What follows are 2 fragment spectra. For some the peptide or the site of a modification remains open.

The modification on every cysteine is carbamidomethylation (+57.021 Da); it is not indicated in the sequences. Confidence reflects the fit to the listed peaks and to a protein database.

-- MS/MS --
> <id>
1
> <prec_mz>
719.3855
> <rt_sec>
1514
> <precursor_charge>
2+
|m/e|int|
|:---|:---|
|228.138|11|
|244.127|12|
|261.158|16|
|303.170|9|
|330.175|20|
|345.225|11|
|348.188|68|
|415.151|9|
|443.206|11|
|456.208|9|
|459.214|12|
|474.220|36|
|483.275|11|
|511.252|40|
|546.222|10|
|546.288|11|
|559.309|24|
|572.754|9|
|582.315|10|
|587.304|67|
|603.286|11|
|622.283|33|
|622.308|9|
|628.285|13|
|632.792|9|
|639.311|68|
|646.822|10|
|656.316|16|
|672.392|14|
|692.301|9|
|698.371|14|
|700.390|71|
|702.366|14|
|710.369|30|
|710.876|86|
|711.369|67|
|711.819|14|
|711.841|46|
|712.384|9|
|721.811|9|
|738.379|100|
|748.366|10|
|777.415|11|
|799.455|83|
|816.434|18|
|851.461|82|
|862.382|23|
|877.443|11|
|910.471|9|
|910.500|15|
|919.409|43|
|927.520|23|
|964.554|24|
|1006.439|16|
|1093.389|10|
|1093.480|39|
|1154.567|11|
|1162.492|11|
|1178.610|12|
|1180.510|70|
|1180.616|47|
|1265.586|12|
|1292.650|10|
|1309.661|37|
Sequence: KESEILVQYSNK (75%)
Identified fragments:
- y6, 738.379
- parent-NH3(2+), 710.876
- b7, 799.455
- y7, 851.461
- b6, 700.390
- y5, 639.311
- y3, 348.188
- b5, 587.304
- y10, 1180.616
- y4, 511.252
- y11, 1309.661
- b4, 474.220
- y5-NH3, 622.283
- parent-H2O(2+), 710.369
- y8, 964.554
- a5, 559.309
- b8, 927.520
- y3-H2O, 330.175
- y2, 261.158
- b8-NH3, 910.500
- a6, 672.392
- y2-NH3, 244.127
- y11-NH3(2+), 646.822
- y11-NH3, 1292.650
- b4-H2O, 456.208

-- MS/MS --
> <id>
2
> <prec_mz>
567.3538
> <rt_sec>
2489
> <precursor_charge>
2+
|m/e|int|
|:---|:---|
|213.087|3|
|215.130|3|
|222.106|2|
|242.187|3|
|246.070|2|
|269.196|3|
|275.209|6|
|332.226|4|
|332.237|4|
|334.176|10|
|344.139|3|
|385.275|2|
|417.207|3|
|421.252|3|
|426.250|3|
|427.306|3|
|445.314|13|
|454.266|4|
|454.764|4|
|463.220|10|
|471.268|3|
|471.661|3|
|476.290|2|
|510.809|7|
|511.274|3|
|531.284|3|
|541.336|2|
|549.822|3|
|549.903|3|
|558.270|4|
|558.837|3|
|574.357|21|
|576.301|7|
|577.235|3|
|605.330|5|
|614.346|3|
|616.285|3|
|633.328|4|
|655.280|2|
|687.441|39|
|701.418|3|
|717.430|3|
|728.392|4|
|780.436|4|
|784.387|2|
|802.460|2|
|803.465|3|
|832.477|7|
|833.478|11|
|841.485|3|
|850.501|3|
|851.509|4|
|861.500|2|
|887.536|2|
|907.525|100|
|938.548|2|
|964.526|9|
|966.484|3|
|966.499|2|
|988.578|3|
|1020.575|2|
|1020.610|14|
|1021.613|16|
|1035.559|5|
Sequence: ILGYIELGKK (75%)
Identified fragments:
- y8, 907.525
- y6, 687.441
- y5, 574.357
- y9 M+1, 1021.613
- y9, 1020.610
- y4, 445.314
- y7-NH3, 833.478
- GYIE internal, 463.220
- LGY internal, 334.176
- y9(2+), 510.809
- y2, 275.209
- y3, 332.226
- y8(2+) M+1, 454.764
- y8(2+), 454.266
- y4-H2O, 427.306
- parent-NH3(2+), 558.837
- y7, 850.501
- b8-H2O, 841.485

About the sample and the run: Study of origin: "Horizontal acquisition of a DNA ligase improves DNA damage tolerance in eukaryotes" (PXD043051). Species: Adineta vaga. Sample details: material: whole animal soluble protein extract. Digestion: trypsin. Instrument for these spectra: timsTOF Pro.